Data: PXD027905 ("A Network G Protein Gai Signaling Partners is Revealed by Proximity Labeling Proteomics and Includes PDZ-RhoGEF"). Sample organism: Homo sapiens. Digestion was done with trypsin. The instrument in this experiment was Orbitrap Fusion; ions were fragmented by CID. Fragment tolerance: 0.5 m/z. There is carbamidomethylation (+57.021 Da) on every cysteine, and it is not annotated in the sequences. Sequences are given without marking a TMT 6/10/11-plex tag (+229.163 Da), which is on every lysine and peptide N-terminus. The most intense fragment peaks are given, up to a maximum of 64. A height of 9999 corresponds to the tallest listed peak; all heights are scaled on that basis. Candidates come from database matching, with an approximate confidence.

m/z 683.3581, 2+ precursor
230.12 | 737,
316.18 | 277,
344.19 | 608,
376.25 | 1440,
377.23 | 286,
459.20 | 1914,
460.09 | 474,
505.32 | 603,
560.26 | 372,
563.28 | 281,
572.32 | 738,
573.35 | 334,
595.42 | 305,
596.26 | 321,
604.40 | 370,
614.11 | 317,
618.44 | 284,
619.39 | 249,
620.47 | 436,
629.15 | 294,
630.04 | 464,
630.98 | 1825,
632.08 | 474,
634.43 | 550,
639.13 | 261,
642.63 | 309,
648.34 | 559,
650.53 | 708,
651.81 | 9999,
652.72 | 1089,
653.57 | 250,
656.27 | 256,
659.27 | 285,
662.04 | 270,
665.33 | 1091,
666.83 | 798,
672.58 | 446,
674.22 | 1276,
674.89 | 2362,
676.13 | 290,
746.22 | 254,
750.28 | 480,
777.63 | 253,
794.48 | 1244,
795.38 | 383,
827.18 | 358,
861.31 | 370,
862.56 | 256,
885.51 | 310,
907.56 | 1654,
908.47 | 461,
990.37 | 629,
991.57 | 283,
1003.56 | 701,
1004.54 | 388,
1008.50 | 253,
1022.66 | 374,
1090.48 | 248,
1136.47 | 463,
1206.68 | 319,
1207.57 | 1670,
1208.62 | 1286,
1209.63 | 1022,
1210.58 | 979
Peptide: NDICEEK
Conf.: firm, 99%
Calculated mass: 1364.7012 Da
Precursor error: +0.4 ppm
Cleavages seen: 6 of 6
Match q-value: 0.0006
Protein match: Zinc finger protein 609 (ZNF609, O15014)
Position in protein: 941-947
Species: Homo sapiens
Labelled peaks:
mz,ion
316.18,a1
344.19,b1
376.25,y1
377.23,y1 iso1
459.20,b2
460.09,b2 iso1
505.32,y2
572.32,b3
573.35,b3 iso1
634.43,y3
674.22,parent-H2O^2
794.48,y4
795.38,y4 iso1
861.31,b5
907.56,y5
908.47,y5 iso1
990.37,b6